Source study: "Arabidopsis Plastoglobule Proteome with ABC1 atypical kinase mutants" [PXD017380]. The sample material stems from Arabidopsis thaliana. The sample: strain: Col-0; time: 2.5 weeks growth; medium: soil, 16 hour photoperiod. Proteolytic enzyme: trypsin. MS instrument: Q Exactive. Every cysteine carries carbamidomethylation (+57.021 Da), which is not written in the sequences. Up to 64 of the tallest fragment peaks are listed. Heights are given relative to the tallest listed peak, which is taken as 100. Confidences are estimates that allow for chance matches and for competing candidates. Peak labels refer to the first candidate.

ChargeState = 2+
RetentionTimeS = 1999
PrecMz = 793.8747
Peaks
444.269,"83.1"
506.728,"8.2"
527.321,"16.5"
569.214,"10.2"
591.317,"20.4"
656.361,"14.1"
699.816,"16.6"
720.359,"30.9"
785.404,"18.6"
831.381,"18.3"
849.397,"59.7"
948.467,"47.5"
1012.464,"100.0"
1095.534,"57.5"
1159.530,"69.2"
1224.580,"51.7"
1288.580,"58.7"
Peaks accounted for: y5 = 591.317 | y6 = 720.359 | y7 = 849.397 | y8 = 1012.464 | y8++ = 506.728 | y9 = 1159.530 | y10 = 1288.580 | y5-CH4SO = 527.321 | y6-CH4SO = 656.361 | y7-CH4SO = 785.404 | y7-H2O = 831.381 | y8-CH4SO = 948.467 | y9-CH4SO = 1095.534 | y10-CH4SO = 1224.580 | y11-H2O++ = 699.816
Suggested sequence: GLQEFYEEM[+15.9949]PISK
ID confidence: very strong
Formula: C71H107N15O24S | Mass error: +0.9 ppm | Matched intensity: 86% | Cleavages seen: 6 of 12 | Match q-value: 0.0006 | Measured neutral mass: 1585.735 Da | Order not fixed by the main ion series: G1-Q3, M9-K13